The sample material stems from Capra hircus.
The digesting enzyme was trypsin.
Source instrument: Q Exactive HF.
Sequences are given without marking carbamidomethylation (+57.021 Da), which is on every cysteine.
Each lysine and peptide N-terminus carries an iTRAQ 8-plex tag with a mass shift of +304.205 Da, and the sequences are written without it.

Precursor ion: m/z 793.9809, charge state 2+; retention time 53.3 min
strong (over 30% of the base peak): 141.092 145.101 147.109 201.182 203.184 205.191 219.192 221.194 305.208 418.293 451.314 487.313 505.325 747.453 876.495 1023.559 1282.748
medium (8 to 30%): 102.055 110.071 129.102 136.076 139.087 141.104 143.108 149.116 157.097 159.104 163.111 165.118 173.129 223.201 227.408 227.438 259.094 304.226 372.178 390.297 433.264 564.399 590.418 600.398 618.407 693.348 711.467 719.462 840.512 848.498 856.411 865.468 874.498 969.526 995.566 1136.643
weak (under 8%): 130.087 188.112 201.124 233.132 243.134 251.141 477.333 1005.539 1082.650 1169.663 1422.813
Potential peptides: {"LSLEEFIK": "near certain, 99%"}
PTMs: only the fixed ones | Molecular formula: C60[13C]14H123N15[15N]2O20 | Monoisotopic mass: 1585.9541 Da | Error: -4.3 ppm | Share of listed intensity explained: 42% | Cleavages seen: 7 of 7 | Measured neutral mass: 1585.947 Da | Residues whose order the peaks leave open: none
Ions assigned: 418.293 (b1), 451.314 (y1), 876.495 (b5), 505.325 (b2), 747.453 (b4), 305.208 (cleaved tag), 1023.559 (b6), 487.313 (b2-H2O), 618.407 (b3), 390.297 (a1), 564.399 (y2), 711.467 (y3), 995.566 (a6), 1136.643 (b7), 600.398 (b3-H2O), 590.418 (a3), 102.055 (imm E), 848.498 (a5), 840.512 (y4), 1169.663 (y7), 477.333 (a2), 1005.539 (b6-H2O)